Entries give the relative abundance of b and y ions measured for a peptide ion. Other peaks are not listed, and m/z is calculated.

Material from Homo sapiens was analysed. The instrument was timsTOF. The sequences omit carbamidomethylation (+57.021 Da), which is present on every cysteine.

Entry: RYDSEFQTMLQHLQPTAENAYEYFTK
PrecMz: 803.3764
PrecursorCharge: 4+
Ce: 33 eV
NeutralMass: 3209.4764
|| m/z || RA || label ||
|| 248.160 || 59 || y2+ ||
|| 395.229 || 37 || y3+ ||
|| 399.674 || 74 || b6++ ||
|| 463.704 || 96 || b7++ ||
|| 514.228 || 22 || b8++ ||
|| 522.231 || 61 || b4+ ||
|| 558.292 || 41 || y4+ ||
|| 582.764 || 68 || y9++ ||
|| 636.290 || 58 || b10++ ||
|| 651.273 || 23 || b5+ ||
|| 687.335 || 54 || y5+ ||
|| 717.333 || 72 || y12++ ||
|| 768.849 || 16 || b12++ ||
|| 781.362 || 39 || y13++ ||
|| 798.342 || 37 || b6+ ||
|| 825.391 || 85 || b13++ ||
|| 850.398 || 27 || y6+ ||
|| 889.420 || 58 || b14++ ||
|| 921.435 || 59 || y7+ ||
|| 926.400 || 37 || b7+ ||
|| 988.470 || 100 || b16++ ||
|| 1023.989 || 84 || b17++ ||
|| 1027.448 || 30 || b8+ ||
|| 1035.478 || 33 || y8+ ||
|| 1088.510 || 39 || b18++ ||
|| 1092.525 || 68 || y18++ ||
|| 1143.049 || 72 || y19++ ||
|| 1164.521 || 62 || y9+ ||
|| 1181.050 || 41 || b20++ ||
|| 1408.635 || 28 || b23++ ||

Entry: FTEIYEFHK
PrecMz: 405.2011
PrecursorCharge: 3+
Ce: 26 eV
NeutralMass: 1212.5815
|| m/z || RA || label ||
|| 249.123 || 43 || b2+ ||
|| 284.172 || 98 || y2+ ||
|| 378.166 || 50 || b3+ ||
|| 418.719 || 31 || y6++ ||
|| 431.240 || 53 || y3+ ||
|| 491.250 || 17 || b4+ ||
|| 533.764 || 35 || y8++ ||
|| 560.283 || 72 || y4+ ||
|| 654.313 || 25 || b5+ ||
|| 723.346 || 100 || y5+ ||
|| 836.430 || 46 || y6+ ||
|| 965.473 || 21 || y7+ ||

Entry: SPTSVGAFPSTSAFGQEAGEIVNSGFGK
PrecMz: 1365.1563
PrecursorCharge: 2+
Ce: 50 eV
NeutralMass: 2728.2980
|| m/z || RA || label ||
|| 408.224 || 100 || y4+ ||
|| 600.299 || 45 || b7+ ||
|| 609.299 || 68 || y6+ ||
|| 747.367 || 43 || b8+ ||
|| 1007.516 || 51 || y10+ ||
|| 1078.553 || 68 || y11+ ||
|| 1337.637 || 21 || b14+ ||

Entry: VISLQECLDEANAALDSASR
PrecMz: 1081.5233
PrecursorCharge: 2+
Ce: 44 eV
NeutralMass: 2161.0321
|| m/z || RA || label ||
|| 300.192 || 39 || b3+ ||
|| 413.276 || 23 || b4+ ||
|| 420.220 || 52 || y4+ ||
|| 535.247 || 35 || y5+ ||
|| 541.334 || 57 || b5+ ||
|| 648.331 || 75 || y6+ ||
|| 670.377 || 42 || b6+ ||
|| 719.368 || 81 || y7+ ||
|| 790.405 || 35 || y8+ ||
|| 830.408 || 31 || b7+ ||
|| 904.448 || 59 || y9+ ||
|| 943.492 || 49 || b8+ ||
|| 975.485 || 61 || y10+ ||
|| 1058.519 || 35 || b9+ ||
|| 1104.528 || 71 || y11+ ||
|| 1187.561 || 33 || b10+ ||
|| 1219.555 || 66 || y12+ ||
|| 1258.598 || 100 || b11+ ||
|| 1332.639 || 16 || y13+ ||
|| 1443.678 || 24 || b13+ ||
|| 1492.670 || 26 || y14+ ||
|| 1514.716 || 22 || b14+ ||
|| 1621.712 || 34 || y15+ ||
|| 1627.800 || 40 || b15+ ||

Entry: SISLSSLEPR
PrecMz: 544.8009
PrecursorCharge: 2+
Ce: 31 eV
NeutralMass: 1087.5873
|| m/z || RA || label ||
|| 272.172 || 19 || y2+ ||
|| 288.155 || 20 || b3+ ||
|| 401.214 || 23 || y3+ ||
|| 514.298 || 7 || y4+ ||
|| 601.330 || 20 || y5+ ||
|| 688.362 || 39 || y6+ ||
|| 688.388 || 11 || b7+ ||
|| 801.446 || 14 || y7+ ||
|| 888.479 || 100 || y8+ ||

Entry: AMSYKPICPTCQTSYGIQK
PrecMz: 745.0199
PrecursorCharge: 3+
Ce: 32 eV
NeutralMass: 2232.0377
|| m/z || RA || label ||
|| 203.085 || 42 || b2+ ||
|| 398.714 || 92 || y7++ ||
|| 445.277 || 52 || y4+ ||
|| 476.225 || 72 || b8++ ||
|| 524.751 || 56 || b9++ ||
|| 542.758 || 62 || y9++ ||
|| 575.275 || 70 || b10++ ||
|| 581.275 || 50 || b5+ ||
|| 608.340 || 54 || y5+ ||
|| 641.808 || 73 || y11++ ||
|| 655.291 || 50 || b11++ ||
|| 695.372 || 91 || y6+ ||
|| 721.824 || 38 || y12++ ||
|| 769.844 || 58 || b13++ ||
|| 791.412 || 28 || b7+ ||
|| 796.420 || 62 || y7+ ||
|| 826.892 || 100 || y14++ ||
|| 890.940 || 19 || y15++ ||
|| 924.479 || 79 || y8+ ||
|| 951.443 || 47 || b8+ ||
|| 972.471 || 72 || y16++ ||
|| 1015.987 || 70 || y17++ ||
|| 1043.973 || 48 || b18++ ||
|| 1048.495 || 29 || b9+ ||
|| 1081.508 || 52 || y18++ ||
|| 1084.509 || 31 || y9+ ||
|| 1149.543 || 36 || b10+ ||
|| 1282.610 || 21 || y11+ ||
|| 1309.574 || 32 || b11+ ||

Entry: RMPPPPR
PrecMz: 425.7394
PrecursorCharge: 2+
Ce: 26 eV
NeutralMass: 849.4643
|| m/z || RA || label ||
|| 272.172 || 49 || y2+ ||
|| 288.149 || 83 || b2+ ||
|| 369.224 || 24 || y3+ ||
|| 385.202 || 30 || b3+ ||
|| 466.277 || 43 || y4+ ||
|| 482.254 || 53 || b4+ ||
|| 563.330 || 100 || y5+ ||
|| 579.307 || 24 || b5+ ||
|| 676.360 || 37 || b6+ ||
|| 694.370 || 32 || y6+ ||

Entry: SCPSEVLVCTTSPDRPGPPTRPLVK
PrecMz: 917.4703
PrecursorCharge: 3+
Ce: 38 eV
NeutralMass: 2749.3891
|| m/z || RA || label ||
|| 248.070 || 68 || b2+ ||
|| 561.197 || 54 || b5+ ||
|| 660.266 || 28 || b6+ ||
|| 773.350 || 17 || b7+ ||
|| 907.572 || 32 || y8+ ||
|| 939.996 || 100 || y17++ ||
|| 989.531 || 37 || y18++ ||
|| 1046.073 || 32 || y19++ ||
|| 1203.644 || 48 || y22++ ||
|| 1252.171 || 40 || y23++ ||
|| 1253.115 || 19 || b23++ ||

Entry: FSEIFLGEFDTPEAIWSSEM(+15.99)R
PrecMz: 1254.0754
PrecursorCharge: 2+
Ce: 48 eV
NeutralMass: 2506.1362
|| m/z || RA || label ||
|| 364.150 || 100 || b3+ ||
|| 477.234 || 48 || b4+ ||
|| 538.229 || 21 || y4+ ||
|| 624.303 || 46 || b5+ ||
|| 625.261 || 34 || y5+ ||
|| 737.387 || 29 || b6+ ||
|| 811.340 || 56 || y6+ ||
|| 995.461 || 36 || y8+ ||
|| 1070.519 || 50 || b9+ ||
|| 1185.546 || 46 || b10+ ||
|| 1221.557 || 19 || y10+ ||
|| 1286.594 || 62 || b11+ ||
|| 1322.604 || 31 || y11+ ||
|| 1696.810 || 24 || b15+ ||